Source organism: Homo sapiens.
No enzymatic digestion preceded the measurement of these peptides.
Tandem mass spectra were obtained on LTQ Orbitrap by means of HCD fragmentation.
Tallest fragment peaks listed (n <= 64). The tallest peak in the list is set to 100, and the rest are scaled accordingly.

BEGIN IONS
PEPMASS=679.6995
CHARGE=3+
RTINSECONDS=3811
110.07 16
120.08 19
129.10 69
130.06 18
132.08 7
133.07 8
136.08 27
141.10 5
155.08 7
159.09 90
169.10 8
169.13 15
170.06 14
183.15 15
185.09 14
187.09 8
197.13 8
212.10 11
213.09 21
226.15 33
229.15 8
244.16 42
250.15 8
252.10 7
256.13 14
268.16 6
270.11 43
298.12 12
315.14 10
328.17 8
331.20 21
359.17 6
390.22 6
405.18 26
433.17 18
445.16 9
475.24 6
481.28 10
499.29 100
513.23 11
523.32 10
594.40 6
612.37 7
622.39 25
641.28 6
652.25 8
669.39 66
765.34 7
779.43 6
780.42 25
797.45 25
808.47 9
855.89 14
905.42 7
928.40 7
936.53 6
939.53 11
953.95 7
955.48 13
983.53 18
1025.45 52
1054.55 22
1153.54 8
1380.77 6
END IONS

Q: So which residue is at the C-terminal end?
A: K, that is, lysine.

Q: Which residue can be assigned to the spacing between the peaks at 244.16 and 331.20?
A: The spacing comes out at 87.04. That corresponds to serine (S), residue mass 87.03.

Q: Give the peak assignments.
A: y2 at 244.16, y3 at 331.20, y5 at 499.29, y5^2+ at 250.15, y6 at 612.37, y7 at 669.39, y8 at 797.45, y9 at 983.53, b2 at 213.09, b3 at 270.11, b4 at 433.17, b9 at 955.48, b10 at 1054.55, y1-H2O at 129.10, y2-H2O at 226.15, y5-H2O at 481.28, y8-H2O at 779.43, y8-NH3 at 780.42, y8-H2O^2+ at 390.22, b3-H2O at 252.10, a2 at 185.09, a4 at 405.18, int. PA-CO at 141.10, int. PG at 155.08, int. PA at 169.10, int. PAS at 256.13, int. GIP at 268.16, int. WQ at 315.14, int. PKPIS at 523.32, int. PKPISV at 622.39, imm. Y at 136.08, imm. W at 159.09

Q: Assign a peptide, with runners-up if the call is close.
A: DPGYPKPISVWQGIPASPK [0.99]

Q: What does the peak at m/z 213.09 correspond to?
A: The m/z 213.09 peak is b2, meaning the first 2 residues (DP), charge 1+.